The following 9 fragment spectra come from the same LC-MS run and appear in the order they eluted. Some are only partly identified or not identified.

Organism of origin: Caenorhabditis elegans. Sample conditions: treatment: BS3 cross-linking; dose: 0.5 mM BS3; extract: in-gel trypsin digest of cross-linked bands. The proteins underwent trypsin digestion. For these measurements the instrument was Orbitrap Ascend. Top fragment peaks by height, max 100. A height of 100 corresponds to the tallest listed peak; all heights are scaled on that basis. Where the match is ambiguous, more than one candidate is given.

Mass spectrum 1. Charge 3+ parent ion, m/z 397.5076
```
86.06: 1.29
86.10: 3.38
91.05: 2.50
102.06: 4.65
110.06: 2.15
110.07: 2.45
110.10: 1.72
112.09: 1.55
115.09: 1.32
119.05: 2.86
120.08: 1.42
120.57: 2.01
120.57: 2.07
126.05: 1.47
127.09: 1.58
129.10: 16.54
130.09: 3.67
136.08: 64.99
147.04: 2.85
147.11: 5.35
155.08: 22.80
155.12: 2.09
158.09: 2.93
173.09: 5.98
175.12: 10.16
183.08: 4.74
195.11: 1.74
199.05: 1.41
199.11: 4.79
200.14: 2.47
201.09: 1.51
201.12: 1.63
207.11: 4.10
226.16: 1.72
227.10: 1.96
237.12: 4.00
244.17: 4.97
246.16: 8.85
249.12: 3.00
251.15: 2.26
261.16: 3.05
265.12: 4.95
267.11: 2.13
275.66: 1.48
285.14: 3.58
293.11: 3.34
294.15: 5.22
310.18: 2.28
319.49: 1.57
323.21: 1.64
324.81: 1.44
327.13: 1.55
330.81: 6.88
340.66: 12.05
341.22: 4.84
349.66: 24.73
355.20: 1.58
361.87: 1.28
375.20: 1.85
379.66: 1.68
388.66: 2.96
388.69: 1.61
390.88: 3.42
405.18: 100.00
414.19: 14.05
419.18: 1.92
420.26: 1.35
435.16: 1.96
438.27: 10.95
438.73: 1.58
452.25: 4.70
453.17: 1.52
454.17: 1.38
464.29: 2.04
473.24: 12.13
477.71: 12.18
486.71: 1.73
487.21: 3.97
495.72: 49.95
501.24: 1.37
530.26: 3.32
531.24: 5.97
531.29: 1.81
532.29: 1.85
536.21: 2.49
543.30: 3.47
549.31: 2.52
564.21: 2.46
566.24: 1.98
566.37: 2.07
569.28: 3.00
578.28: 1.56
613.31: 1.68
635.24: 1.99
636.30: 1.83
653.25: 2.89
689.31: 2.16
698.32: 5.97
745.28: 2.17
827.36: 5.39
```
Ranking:
  EAYEEH(+57.02)EAR (moderate, 75%)
Fragment annotation:
  102.06 a1+
  110.07 imm H
  112.09 imm R-NH3
  136.08 imm Y
  158.09 y1-NH3+
  173.09 a2+
  175.12 y1+
  183.08 b2-H2O+
  201.09 b2+
  246.16 y2+
  265.12 internal YE-CO
  285.14 y4++
  293.11 internal YE
  330.81 y7+++
  340.66 y5-H2O++
  349.66 y5++
  375.20 y3+
  405.18 y6-H2O++
  414.19 y6++
  435.16 internal EEH(+57.02)-H2O
  453.17 internal EEH(+57.02)
  486.71 y7-H2O++
  487.21 y7-NH3++
  495.72 y7++
  531.24 y8++
  569.28 y4+
  698.32 y5+
  827.36 y6+

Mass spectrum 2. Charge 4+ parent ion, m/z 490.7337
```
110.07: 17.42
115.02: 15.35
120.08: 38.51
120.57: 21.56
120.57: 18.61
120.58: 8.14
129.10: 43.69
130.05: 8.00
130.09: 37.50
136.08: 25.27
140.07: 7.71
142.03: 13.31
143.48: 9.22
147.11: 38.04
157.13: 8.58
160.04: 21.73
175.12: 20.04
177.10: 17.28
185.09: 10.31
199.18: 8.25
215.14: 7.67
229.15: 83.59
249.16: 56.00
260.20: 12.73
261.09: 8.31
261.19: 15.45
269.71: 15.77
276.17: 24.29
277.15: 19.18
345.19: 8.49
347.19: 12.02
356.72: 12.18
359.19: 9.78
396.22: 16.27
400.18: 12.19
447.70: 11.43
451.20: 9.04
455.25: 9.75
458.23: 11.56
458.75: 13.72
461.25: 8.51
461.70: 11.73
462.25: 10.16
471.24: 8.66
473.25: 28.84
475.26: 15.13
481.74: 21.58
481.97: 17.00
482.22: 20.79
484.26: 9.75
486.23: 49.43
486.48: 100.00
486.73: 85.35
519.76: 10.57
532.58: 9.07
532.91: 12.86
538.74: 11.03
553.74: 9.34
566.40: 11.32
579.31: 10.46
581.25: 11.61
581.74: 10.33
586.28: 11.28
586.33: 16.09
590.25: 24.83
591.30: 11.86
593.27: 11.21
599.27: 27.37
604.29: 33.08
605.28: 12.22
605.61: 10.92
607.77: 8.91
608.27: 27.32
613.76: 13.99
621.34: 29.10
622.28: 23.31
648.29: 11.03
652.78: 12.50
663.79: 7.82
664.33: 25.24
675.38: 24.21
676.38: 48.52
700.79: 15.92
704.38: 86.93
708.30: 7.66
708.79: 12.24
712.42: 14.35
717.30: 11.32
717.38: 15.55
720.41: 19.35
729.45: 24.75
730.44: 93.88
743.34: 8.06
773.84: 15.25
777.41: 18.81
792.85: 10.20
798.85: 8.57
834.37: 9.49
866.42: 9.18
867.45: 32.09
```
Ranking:
  QTAIIENNPSHLEQAEK + a potassium ion in place of a proton (+37.956 Da) (site open) (strong, 90%)
Fragment annotation:
  110.07 imm H
  129.10 y1-H2O+
  130.09 y1-NH3+
  147.11 y1+
  347.19 y3+
  359.19 y6++
  396.22 b4-H2O+
  458.23 y4-NH3+
  471.24 y8++
  475.26 y4+
  486.23 parent-H2O++++
  486.48 parent-NH3++++
  486.73 parent-NH3++++ isotope
  519.76 y9++
  586.28 y5-H2O+
  604.29 y5+
  613.76 b11-NH3++
  622.28 b11++
  708.30 y12-H2O++
  708.79 y12-NH3++
  717.30 y12++
  717.38 y6+
  743.34 b13++
  773.84 y13++
  798.85 b14-NH3++
  834.37 b15-NH3++

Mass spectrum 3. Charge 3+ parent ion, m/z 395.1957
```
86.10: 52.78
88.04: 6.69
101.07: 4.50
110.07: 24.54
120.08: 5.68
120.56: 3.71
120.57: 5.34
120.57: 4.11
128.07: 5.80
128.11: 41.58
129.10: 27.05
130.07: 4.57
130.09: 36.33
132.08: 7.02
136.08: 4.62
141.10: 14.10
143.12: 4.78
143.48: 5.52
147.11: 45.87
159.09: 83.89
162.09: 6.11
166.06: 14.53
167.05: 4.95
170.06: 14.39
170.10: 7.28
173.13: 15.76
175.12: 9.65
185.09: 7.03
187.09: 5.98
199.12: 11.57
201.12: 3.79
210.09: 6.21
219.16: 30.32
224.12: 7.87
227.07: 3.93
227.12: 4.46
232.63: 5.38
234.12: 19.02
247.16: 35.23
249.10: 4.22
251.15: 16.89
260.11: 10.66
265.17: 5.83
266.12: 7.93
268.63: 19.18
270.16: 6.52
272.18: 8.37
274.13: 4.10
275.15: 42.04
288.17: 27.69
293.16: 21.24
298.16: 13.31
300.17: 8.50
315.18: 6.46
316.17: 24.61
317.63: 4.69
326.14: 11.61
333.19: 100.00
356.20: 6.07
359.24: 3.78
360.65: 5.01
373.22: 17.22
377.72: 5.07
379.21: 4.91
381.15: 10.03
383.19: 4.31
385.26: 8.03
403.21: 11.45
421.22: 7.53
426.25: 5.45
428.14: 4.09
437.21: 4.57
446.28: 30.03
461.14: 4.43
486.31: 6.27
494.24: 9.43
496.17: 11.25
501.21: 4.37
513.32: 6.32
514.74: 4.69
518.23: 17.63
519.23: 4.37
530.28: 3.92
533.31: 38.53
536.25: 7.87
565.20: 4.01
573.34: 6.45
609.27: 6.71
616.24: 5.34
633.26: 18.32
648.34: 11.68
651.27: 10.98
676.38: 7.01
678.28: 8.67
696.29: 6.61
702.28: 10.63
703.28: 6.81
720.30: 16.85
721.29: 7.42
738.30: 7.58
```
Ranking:
  (+42.01)-IHQDDSLWK (moderate, 80%)
Fragment annotation:
  86.10 imm L/I
  88.04 imm D
  101.07 imm Q
  110.07 imm H
  128.11 a1+
  129.10 y1-H2O+
  130.09 y1-NH3+
  147.11 y1+
  159.09 imm W
  173.13 internal SL-CO
  201.12 internal SL
  260.11 b4-NH3++
  265.17 a2+
  266.12 internal HQ
  268.63 b4++
  272.18 internal LW-CO
  275.15 b2-H2O+
  293.16 b2+
  300.17 internal LW
  315.18 y2-H2O+
  316.17 y2-NH3+
  317.63 b5-NH3++
  326.14 b5++
  333.19 y2+
  360.65 b6-H2O++
  381.15 internal HQD
  403.21 b3-H2O+
  421.22 b3+
  437.21 y7-H2O++
  446.28 y3+
  496.17 internal HQDD
  514.74 y8++
  518.23 b4-H2O+
  533.31 y4+
  536.25 b4+
  633.26 b5-H2O+
  648.34 y5+
  651.27 b5+
  720.30 b6-H2O+
  738.30 b6+

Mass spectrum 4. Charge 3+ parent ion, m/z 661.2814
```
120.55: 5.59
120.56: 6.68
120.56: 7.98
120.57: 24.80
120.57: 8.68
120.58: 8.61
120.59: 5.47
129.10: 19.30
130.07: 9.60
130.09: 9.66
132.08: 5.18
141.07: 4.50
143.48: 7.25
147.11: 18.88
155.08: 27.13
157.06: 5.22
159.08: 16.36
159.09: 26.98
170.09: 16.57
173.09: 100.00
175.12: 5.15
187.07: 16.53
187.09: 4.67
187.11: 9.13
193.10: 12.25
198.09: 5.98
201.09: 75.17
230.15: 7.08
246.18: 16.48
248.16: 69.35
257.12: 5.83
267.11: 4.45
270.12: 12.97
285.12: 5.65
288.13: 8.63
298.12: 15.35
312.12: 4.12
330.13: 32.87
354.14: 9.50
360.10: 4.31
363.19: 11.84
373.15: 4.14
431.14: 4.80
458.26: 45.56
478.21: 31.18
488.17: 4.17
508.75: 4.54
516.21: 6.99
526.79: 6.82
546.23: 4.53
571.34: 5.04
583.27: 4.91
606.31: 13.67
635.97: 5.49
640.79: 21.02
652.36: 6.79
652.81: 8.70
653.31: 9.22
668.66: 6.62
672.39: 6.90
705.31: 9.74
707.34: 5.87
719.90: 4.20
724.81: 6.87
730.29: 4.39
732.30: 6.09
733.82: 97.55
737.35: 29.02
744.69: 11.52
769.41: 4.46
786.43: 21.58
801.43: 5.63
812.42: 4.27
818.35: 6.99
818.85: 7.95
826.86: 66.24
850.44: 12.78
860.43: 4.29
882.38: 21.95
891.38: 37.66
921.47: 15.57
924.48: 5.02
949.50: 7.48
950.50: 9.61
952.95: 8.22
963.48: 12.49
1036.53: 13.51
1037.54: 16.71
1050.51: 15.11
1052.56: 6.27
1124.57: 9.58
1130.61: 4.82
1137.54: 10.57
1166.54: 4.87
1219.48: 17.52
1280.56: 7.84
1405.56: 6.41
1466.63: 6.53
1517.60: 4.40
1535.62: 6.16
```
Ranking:
  AEEWGEDDEAIMKN(+0.98)DTK (very strong, 99%)
Fragment annotation:
  129.10 y1-H2O+
  130.09 y1-NH3+
  147.11 y1+
  159.08 internal GE-CO
  159.09 imm W
  173.09 a2+
  187.07 internal GE
  201.09 b2+
  230.15 y2-H2O+
  248.16 y2+
  312.12 b3-H2O+
  330.13 b3+
  360.10 internal EDD
  363.19 y3+
  373.15 internal EWG
  431.14 internal DDEA
  478.21 y4+
  488.17 internal WGED
  516.21 b4+
  583.27 y10++
  606.31 y5+
  640.79 y11++
  705.31 y12++
  724.81 y13-H2O++
  733.82 y13++
  737.35 y6+
  818.35 y14-NH3++
  818.85 y14-NH3++ isotope
  826.86 y14++
  850.44 y7+
  882.38 y15-H2O++
  891.38 y15++
  921.47 y8+
  1050.51 y9+
  1280.56 y11+
  1466.63 y13+

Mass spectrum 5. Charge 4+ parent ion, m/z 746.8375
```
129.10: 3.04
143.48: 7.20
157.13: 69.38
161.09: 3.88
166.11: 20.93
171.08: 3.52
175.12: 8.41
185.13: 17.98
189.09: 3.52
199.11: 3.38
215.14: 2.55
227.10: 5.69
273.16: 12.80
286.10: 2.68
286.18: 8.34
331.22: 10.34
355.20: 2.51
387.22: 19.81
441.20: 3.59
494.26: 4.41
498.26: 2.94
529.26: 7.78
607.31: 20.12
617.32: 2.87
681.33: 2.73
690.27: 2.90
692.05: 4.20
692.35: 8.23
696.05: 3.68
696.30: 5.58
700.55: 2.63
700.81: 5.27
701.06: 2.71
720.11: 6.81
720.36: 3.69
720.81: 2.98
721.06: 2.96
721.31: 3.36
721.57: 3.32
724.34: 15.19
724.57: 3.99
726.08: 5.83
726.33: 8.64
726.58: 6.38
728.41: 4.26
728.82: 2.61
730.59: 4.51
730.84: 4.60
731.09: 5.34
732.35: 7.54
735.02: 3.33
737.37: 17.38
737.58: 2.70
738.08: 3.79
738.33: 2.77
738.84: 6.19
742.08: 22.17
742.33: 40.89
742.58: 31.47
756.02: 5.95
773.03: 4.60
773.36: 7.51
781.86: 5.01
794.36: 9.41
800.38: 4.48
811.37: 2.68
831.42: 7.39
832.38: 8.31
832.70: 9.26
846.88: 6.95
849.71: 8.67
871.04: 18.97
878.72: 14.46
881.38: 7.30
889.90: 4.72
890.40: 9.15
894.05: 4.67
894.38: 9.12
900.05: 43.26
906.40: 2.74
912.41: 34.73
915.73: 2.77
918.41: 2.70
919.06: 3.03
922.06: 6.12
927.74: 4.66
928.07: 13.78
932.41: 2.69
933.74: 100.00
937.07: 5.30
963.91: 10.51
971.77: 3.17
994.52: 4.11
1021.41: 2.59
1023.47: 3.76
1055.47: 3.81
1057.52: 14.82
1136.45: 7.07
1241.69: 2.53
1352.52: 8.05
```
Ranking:
  ALTSDDDRPYADTDSM(+15.99)PEVDLDVDRR at M+1 (very strong, 99%)
Fragment annotation:
  157.13 a2+
  161.09 internal TS-CO
  166.11 y2++
  171.08 internal TS-H2O
  175.12 y1+
  185.13 b2+
  189.09 internal TS
  199.11 internal PE-CO
  215.14 internal LT
  227.10 internal PE
  273.16 y4++
  286.18 b3+
  331.22 y2+
  355.20 b4-H2O+
  387.22 y6++
  441.20 internal PEVD
  494.26 y8++
  607.31 y10++
  692.35 y12-CH4SO++
  700.55 y24++++
  700.81 y24++++ isotope
  701.06 y24++++ 2nd isotope
  724.34 y12++
  730.59 parent-CH4SO++++
  730.84 parent-CH4SO++++ isotope
  731.09 parent-CH4SO++++ 2nd isotope
  742.08 parent-H2O++++
  742.33 parent-NH3++++
  742.58 parent-NH3++++ isotope
  756.02 y19+++
  781.86 y13++
  794.36 y20+++
  800.38 y14-CH4SO++
  832.38 y14++
  832.70 y21+++
  871.04 y22+++
  881.38 y15-NH3++
  889.90 y15++
  890.40 y15++ isotope
  900.05 y23+++
  933.74 y24+++
  937.07 b25+++
  1023.47 y18-CH4SO++
  1055.47 y18++

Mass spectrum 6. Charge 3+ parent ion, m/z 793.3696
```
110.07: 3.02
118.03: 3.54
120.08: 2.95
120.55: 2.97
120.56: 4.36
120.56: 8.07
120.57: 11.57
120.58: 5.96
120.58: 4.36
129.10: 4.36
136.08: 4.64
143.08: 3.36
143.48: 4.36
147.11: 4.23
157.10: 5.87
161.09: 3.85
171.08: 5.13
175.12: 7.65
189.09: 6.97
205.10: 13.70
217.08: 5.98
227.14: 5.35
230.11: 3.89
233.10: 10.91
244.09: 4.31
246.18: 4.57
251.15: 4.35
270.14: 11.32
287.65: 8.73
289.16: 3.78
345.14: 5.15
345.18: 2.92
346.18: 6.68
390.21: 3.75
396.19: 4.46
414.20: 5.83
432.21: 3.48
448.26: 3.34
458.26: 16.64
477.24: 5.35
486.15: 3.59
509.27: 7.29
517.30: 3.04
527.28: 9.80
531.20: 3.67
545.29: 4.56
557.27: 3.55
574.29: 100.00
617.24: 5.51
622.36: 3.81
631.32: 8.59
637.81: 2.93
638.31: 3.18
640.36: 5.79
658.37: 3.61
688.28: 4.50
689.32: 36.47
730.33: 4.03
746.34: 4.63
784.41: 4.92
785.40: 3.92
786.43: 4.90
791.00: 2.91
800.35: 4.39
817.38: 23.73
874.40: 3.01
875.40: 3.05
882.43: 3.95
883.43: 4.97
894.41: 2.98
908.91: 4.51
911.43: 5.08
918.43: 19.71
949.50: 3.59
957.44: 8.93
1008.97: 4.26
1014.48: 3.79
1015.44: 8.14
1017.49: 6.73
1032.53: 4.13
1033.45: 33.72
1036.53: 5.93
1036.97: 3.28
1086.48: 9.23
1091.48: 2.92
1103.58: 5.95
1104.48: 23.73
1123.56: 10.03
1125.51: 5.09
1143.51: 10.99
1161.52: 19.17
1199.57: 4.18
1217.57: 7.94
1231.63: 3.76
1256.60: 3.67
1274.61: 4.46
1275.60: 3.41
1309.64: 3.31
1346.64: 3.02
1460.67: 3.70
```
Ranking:
  STVGSILDD(+57.02)SELADTQDPSTNR (very weak, 25%)
  STVGSILD(+57.02)DSELADTQDPSTNR (very weak, 25%)
  STVGSILDDSE(+57.02)LADTQDPSTNR (very weak, 20%)
The peaks do not settle the modification site.
Fragment annotation for the leading candidate:
  129.10 internal VG-CO
  157.10 internal VG
  161.09 a2+
  171.08 b2-H2O+
  175.12 y1+
  189.09 b2+
  217.08 internal SE
  230.11 internal TQ
  244.09 internal QD
  270.14 b3-H2O+
  287.65 y5++
  289.16 y2+
  345.14 internal DTQ
  345.18 b4+
  390.21 y3+
  414.20 b5-H2O+
  432.21 b5+
  477.24 y4+
  517.30 a6+
  527.28 b6-H2O+
  545.29 b6+
  557.27 y5-NH3+
  574.29 y5+
  640.36 b7-H2O+
  658.37 b7+
  689.32 y6+
  800.35 y7-NH3+
  817.38 y7+
  918.43 y8+
  1014.48 b10-H2O+
  1015.44 y9-H2O+
  1033.45 y9+
  1036.97 y19-H2O++
  1086.48 y10-H2O+
  1104.48 y10+
  1143.51 b11-H2O+
  1161.52 b11+
  1199.57 y11-H2O+
  1217.57 y11+
  1256.60 b12-H2O+
  1274.61 b12+
  1460.67 b14+

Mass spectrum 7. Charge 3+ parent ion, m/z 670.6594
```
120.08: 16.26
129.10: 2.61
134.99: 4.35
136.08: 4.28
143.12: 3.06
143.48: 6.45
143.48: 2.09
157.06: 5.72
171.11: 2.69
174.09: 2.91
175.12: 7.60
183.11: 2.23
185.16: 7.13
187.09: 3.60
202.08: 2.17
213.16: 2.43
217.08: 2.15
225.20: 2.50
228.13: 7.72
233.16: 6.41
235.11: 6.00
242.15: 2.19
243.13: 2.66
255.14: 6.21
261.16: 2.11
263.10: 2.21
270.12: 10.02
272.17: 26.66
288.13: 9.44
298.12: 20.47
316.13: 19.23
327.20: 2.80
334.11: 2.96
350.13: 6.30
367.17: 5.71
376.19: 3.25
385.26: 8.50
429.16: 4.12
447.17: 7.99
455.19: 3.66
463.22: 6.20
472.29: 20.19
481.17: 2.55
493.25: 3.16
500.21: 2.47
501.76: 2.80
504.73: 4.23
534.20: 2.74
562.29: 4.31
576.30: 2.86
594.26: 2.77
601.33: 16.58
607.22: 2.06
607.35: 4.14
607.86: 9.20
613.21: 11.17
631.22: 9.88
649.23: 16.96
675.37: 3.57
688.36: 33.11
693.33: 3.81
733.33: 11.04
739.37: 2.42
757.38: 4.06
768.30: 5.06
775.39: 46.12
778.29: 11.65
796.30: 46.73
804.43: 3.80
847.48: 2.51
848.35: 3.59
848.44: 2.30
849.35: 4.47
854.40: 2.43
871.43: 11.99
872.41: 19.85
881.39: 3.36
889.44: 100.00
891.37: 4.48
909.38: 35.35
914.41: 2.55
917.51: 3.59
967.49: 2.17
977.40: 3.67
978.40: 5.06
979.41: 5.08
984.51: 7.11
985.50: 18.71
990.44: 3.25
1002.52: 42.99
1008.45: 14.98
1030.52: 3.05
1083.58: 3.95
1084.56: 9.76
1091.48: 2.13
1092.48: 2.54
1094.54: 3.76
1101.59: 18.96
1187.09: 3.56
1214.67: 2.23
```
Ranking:
  (+42.01)-SWMSDFIVLNSSESLPR (moderate, 80%)
Fragment annotation:
  120.08 imm F
  175.12 y1+
  185.16 internal IV-CO
  202.08 internal NS
  213.16 internal IV
  217.08 internal SE
  228.13 y4-NH3++
  233.16 internal FI-CO
  235.11 internal DF-CO
  255.14 y2-NH3+
  261.16 internal FI
  263.10 internal DF
  272.17 y2+
  288.13 a2+
  298.12 b2-H2O+
  316.13 b2+
  327.20 internal VLN
  334.11 internal MSD
  350.13 internal SDF
  376.19 internal DFI
  385.26 y3+
  429.16 b3-H2O+
  447.17 b3+
  463.22 internal SDFI
  472.29 y4+
  481.17 internal MSDF
  493.25 y9-NH3++
  501.76 y9++
  534.20 b4+
  601.33 y5+
  631.22 b5-H2O+
  649.23 b5+
  688.36 y6+
  757.38 y7-H2O+
  768.30 a6+
  775.39 y7+
  778.29 b6-H2O+
  796.30 b6+
  871.43 y8-H2O+
  872.41 y8-NH3+
  881.39 a7+
  889.44 y8+
  891.37 b7-H2O+
  909.38 b7+
  984.51 y9-H2O+
  985.50 y9-NH3+
  990.44 b8-H2O+
  1002.52 y9+
  1008.45 b8+
  1083.58 y10-H2O+
  1084.56 y10-NH3+
  1101.59 y10+
  1214.67 y11+

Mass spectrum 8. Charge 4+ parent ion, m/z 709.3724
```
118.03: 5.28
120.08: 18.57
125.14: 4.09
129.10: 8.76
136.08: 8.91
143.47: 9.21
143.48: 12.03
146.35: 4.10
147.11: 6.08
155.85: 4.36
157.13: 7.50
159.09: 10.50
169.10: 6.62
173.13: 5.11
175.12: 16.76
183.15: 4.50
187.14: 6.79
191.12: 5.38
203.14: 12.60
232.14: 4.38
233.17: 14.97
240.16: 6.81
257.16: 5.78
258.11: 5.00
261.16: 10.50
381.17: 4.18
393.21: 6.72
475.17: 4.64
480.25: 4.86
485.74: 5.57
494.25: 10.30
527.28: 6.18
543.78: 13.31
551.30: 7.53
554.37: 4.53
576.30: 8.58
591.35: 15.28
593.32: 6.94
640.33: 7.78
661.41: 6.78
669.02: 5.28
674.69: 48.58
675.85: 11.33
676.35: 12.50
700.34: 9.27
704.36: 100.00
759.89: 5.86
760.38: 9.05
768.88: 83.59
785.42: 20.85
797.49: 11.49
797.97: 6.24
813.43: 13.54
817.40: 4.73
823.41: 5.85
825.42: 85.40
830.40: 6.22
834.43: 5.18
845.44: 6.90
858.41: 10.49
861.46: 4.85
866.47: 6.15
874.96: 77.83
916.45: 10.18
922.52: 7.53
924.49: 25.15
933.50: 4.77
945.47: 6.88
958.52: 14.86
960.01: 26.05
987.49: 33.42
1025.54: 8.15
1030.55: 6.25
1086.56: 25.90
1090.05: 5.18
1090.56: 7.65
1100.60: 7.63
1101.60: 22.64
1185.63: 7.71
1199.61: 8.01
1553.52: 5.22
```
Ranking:
  AK(+57.02)ASIQEMAVVLEGAQC(+57.02)IIGYRVDR (moderate, 65%)
Fragment annotation:
  120.08 b2-H2O++
  136.08 imm Y
  175.12 y1+
  257.16 b2+
  258.11 internal QE
  393.21 b7++
  485.74 b9-NH3++
  494.25 b9++
  543.78 b10++
  576.30 y9++
  593.32 b11++
  640.33 y10++
  675.85 y11++
  676.35 y11++ isotope
  704.36 y12++
  759.89 y13-H2O++
  760.38 y13-H2O++ isotope
  768.88 y13++
  785.42 b7+
  825.42 y14++
  861.46 y7-NH3+
  874.96 y15++
  916.45 b8+
  924.49 y16++
  960.01 y17++
  987.49 b9+
  1025.54 y18++
  1086.56 b10+
  1090.05 y19++
  1185.63 b11+

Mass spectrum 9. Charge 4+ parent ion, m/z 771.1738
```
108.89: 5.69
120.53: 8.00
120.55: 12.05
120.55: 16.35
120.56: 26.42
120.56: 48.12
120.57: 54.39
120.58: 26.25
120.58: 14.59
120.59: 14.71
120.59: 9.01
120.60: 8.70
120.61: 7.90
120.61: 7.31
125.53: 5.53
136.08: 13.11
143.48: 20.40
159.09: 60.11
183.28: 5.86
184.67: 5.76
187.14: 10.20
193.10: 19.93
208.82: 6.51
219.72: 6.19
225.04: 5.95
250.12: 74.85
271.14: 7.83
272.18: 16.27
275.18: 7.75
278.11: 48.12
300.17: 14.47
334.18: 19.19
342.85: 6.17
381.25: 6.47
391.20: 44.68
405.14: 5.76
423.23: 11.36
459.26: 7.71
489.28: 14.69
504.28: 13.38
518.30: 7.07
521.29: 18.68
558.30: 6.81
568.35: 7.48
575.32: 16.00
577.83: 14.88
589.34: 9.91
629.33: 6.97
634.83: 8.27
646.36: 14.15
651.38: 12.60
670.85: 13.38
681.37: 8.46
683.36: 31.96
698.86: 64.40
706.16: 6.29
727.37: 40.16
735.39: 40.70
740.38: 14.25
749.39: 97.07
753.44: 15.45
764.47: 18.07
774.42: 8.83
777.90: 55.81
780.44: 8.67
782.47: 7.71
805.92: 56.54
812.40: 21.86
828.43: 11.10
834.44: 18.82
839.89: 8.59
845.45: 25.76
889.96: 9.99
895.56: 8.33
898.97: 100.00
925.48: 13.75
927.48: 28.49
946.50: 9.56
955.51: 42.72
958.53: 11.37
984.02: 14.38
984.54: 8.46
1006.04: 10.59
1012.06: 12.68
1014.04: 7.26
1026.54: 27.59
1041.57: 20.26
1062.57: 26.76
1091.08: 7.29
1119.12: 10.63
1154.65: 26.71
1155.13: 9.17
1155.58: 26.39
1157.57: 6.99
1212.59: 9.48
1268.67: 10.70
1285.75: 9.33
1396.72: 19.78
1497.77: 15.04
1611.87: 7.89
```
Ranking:
  (+57.02)-GYILAAQALTLLWLTGALETLEGHSNLR (very weak, 25%)
Fragment annotation:
  136.08 imm Y
  159.09 imm W
  250.12 a2+
  271.14 internal AAQ
  272.18 internal LW-CO
  278.11 b2+
  300.17 internal LW
  342.85 y9+++
  391.20 b3+
  489.28 y4+
  504.28 b4+
  575.32 b5+
  634.83 y11++
  646.36 b6+
  683.36 y6+
  698.86 y13++
  740.38 y14-H2O++
  749.39 y14++
  774.42 b7+
  805.92 y15++
  812.40 y7+
  845.45 b8+
  889.96 y16-H2O++
  898.97 y16++
  925.48 y8+
  946.50 y17-H2O++
  955.51 y17++
  958.53 b9+
  1012.06 y18++
  1026.54 y9+
  1041.57 b10-H2O+
  1062.57 y19++
  1119.12 y20++
  1154.65 y21++
  1155.58 y10+
  1268.67 y11+
  1285.75 b12+
  1396.72 y13+
  1497.77 y14+